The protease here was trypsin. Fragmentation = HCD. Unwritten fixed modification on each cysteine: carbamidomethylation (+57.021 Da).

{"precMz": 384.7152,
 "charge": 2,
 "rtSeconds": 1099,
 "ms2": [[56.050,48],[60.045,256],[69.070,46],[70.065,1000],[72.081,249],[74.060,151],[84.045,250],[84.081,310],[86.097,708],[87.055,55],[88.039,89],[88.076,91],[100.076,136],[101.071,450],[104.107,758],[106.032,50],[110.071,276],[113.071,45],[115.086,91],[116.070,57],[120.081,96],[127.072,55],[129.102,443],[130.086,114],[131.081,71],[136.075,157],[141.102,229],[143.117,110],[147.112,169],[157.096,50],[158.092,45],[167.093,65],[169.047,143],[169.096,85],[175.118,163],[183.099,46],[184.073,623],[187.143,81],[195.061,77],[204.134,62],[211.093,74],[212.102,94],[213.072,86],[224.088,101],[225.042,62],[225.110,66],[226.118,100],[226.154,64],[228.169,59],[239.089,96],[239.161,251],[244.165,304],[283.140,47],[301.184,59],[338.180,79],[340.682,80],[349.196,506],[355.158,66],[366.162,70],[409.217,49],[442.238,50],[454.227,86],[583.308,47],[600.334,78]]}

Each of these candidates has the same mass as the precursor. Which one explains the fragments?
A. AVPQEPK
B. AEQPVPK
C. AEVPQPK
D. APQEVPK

APQEVPK, choice D.

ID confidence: 0.95
Annotated peaks:
147.112	y1
244.165	y2
600.334	y5
349.196	y6^2+
169.096	b2
129.102	y1-H2O
130.086	y1-NH3
226.154	y2-H2O
583.308	y5-NH3
340.682	y6-NH3^2+
141.102	a2
355.158	internal-PQE
454.227	internal-PQEV
70.065	imm. P
72.081	imm. V
84.045	imm. E-H2O
84.081	imm. K-NH3
101.071	imm. Q